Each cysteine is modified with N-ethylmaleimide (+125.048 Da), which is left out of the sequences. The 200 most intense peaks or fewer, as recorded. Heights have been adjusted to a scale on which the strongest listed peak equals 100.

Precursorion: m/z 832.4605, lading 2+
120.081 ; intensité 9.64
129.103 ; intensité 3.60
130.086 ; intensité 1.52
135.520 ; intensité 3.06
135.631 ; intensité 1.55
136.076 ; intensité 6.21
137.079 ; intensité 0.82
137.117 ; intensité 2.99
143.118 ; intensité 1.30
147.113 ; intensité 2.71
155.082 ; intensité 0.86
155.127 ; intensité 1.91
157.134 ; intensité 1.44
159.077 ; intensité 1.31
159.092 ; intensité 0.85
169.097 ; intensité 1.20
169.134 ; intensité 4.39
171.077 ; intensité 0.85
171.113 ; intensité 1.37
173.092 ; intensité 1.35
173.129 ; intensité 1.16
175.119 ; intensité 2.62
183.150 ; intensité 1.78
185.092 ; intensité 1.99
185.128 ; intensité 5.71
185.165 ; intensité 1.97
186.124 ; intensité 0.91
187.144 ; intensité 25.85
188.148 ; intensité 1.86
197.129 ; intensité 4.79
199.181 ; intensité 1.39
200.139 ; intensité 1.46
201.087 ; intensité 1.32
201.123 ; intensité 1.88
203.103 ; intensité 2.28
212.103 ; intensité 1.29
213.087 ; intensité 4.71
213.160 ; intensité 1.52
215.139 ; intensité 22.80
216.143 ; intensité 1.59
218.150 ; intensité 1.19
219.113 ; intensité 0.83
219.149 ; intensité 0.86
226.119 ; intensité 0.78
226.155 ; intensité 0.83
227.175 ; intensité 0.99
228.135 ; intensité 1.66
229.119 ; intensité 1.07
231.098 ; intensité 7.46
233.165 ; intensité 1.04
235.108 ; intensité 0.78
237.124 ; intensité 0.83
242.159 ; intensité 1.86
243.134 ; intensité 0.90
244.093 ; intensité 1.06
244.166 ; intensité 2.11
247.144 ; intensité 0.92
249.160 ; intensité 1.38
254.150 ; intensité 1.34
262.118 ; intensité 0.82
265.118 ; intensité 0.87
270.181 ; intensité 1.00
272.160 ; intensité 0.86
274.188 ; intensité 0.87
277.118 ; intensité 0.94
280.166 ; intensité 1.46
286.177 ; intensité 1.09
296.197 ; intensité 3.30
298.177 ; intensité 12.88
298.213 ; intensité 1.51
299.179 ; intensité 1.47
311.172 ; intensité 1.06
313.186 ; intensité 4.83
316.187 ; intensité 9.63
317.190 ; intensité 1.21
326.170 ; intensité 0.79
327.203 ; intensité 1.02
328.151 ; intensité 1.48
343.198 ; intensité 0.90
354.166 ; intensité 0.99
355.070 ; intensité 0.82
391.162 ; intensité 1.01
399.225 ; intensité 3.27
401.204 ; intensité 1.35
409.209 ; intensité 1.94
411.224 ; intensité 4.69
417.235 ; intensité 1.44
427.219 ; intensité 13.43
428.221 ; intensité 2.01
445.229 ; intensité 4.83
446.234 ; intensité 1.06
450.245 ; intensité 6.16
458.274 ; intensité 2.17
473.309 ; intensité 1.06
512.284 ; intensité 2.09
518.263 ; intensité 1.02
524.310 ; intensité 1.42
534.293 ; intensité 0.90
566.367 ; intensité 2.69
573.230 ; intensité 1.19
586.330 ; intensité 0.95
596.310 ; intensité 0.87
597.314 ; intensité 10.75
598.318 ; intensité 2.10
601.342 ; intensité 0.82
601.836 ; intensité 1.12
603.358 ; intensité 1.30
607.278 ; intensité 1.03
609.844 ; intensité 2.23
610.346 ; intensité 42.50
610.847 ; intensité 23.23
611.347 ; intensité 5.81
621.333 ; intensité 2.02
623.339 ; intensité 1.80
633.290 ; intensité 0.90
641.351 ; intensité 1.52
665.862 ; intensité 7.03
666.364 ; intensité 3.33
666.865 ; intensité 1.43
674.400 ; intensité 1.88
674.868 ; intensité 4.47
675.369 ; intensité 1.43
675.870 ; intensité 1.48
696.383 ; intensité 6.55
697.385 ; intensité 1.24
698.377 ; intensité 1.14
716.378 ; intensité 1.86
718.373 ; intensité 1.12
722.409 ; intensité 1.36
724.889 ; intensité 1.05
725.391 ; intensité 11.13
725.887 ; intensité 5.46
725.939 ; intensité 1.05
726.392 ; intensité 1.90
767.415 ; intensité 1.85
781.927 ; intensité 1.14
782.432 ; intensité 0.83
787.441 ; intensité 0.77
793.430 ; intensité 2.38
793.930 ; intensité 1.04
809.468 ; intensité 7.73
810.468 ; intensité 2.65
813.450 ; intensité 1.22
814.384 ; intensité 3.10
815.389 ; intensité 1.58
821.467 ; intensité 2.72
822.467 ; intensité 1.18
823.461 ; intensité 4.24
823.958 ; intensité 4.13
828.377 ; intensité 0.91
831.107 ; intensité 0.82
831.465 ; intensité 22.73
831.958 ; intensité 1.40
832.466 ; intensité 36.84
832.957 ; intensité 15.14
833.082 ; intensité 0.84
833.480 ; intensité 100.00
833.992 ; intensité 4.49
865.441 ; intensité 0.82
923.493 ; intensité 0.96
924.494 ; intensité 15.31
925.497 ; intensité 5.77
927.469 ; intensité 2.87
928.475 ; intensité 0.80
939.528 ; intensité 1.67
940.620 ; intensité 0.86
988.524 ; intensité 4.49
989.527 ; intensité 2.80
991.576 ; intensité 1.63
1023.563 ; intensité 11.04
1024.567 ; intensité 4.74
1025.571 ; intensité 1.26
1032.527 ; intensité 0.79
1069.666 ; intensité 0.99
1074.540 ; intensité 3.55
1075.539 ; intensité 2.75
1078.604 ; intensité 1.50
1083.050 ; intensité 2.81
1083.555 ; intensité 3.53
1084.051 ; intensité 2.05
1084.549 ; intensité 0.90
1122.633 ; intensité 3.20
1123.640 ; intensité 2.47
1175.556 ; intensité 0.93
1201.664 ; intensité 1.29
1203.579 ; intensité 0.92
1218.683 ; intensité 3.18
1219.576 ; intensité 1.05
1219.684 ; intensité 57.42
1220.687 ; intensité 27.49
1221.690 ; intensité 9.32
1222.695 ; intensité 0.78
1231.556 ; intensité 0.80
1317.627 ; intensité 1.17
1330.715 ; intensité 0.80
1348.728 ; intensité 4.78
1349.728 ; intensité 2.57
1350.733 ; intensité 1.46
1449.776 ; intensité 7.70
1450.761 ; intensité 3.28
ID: TLTEPVVDLVFHQR[+10.0083]
Conf.: very high, 99%
Modified residues: a heavy SILAC label on R14; Mass error: +5.7 ppm; Matched intensity: 56%; Backbone bonds with an ion: 13 of 13; Protein: Coronin (coro, A0A0B4KEJ7); Protein positions: 119-132; Observed mass: 1662.906 Da; Stretches of unproven order: none
Annotated peaks: {"120.081": "imm. F", "185.128": "y1", "185.165": "internal-LV-CO", "187.144": "a2", "188.148": "a2 iso1", "197.129": "b2-H2O", "201.123": "internal-DL-CO", "203.103": "internal-TE-CO", "213.087": "internal-TE-H2O", "213.160": "internal-LV", "215.139": "b2", "216.143": "b2 iso1", "219.149": "internal-VF-CO", "229.119": "internal-DL", "231.098": "internal-TE", "247.144": "internal-VF", "296.197": "internal-PVV", "298.177": "b3-H2O", "299.179": "b3-H2O iso1", "313.186": "y2", "316.187": "b3", "317.190": "b3 iso1", "326.170": "internal-EPV", "328.151": "internal-TEP", "411.224": "internal-PVVD", "417.235": "a4", "427.219": "b4-H2O", "428.221": "b4-H2O iso1", "445.229": "b4", "446.234": "b4 iso1", "450.245": "y3", "512.284": "y8^2", "524.310": "internal-PVVDL", "597.314": "y4", "598.318": "y4 iso1", "601.342": "y10-H2O^2", "601.836": "y10-NH3^2", "610.346": "y10^2", "610.847": "y10^2 iso1", "611.347": "y10^2 iso2", "623.339": "b6-H2O", "641.351": "b6", "665.862": "y11-H2O^2", "666.364": "y11-H2O^2 iso1", "666.865": "y11-H2O^2 iso2", "674.868": "y11^2", "675.369": "y11^2 iso1", "675.870": "y11^2 iso2", "696.383": "y5", "697.385": "y5 iso1", "722.409": "b7-H2O", "725.391": "y12^2", "725.887": "y12^2 iso1", "726.392": "y12^2 iso2", "781.927": "y13^2", "782.432": "y13^2 iso1", "809.468": "y6", "810.468": "y6 iso1", "924.494": "y7", "925.497": "y7 iso1", "1023.563": "y8", "1024.567": "y8 iso1", "1025.571": "y8 iso2", "1122.633": "y9", "1123.640": "y9 iso1", "1201.664": "y10-H2O", "1219.684": "y10", "1220.687": "y10 iso1", "1221.690": "y10 iso2", "1222.695": "y10 iso3", "1330.715": "y11-H2O", "1348.728": "y11", "1349.728": "y11 iso1", "1350.733": "y11 iso2", "1449.776": "y12"}

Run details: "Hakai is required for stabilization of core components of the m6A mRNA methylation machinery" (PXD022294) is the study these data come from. Source species: Drosophila melanogaster. Conditions of this sample: strain: S2R+; material: cells; silac mix: Hakai knockdown (heavy) vs lacZ control knockdown (light), forward. The protease used was trypsin. The mass spectrometer used was Q Exactive Plus, with HCD as the fragmentation method.